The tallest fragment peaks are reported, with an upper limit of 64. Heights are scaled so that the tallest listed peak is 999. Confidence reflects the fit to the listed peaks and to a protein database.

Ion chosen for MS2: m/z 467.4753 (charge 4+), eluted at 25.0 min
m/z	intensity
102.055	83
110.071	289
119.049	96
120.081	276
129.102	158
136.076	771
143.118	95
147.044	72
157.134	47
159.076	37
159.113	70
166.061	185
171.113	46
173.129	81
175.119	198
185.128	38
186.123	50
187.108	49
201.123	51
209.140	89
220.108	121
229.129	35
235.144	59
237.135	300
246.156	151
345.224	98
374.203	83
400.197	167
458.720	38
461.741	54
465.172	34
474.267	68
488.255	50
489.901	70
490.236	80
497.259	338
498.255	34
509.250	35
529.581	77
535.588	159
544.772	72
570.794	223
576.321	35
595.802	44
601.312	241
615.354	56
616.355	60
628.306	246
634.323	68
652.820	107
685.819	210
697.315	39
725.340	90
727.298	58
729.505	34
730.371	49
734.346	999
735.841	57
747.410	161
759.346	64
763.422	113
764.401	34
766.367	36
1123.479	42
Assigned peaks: y1 +R (175.119) | y2 +A (246.156) | y3 +V (345.224) | y4 +E (474.267) | y6 +YE (766.367) | y7(2+) +R (461.741) | y9(2+) +FA (570.794) | y10(2+) +D (628.306) | y11(2+) +D (685.819) | y12(2+) +P (734.346) | y12(3+) (489.901) | y13(3+) +H (535.588) | b3 +YVH (400.197) | b6 +PDD (727.298) | b11(2+) (697.315) | y2-NH3 (229.129) | y8-H2O(2+) (488.255) | y12-H2O(2+) (725.340) | a2 (235.144) | int VA-CO (143.118) | int VA (171.113) | int VH-CO (209.140) | int VH (237.135) | int HPDD (465.172) | imm(E) (102.055) | imm(H) (110.071) | imm(F) (120.081) | imm(Y) (136.076) | y12(3+) iso1 (490.236)
Peptide: YVHPDDFARYEEVAR
Conf.: 99%
Close rivals: -
Modified residues: none
Chemical formula: C84H119N23O26
Monoisotopic mass: 1865.8697 Da
Intensity explained: 64%
Cleavages seen: 11 of 14
Observed mass: 1865.872 Da
Order not fixed by the main ion series: Y1-V2, F7-A8, Y10-E11

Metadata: Sample: Akkermansia muciniphila ATCC BAA-835. The sample: strain: MucT (ATCC BAA-835); material: cells; medium: basal medium; treatment: vehicle control; time: 12 h. Proteins were subjected to digestion with trypsin. The spectra come from Orbitrap Exploris 480, and fragmentation was by HCD.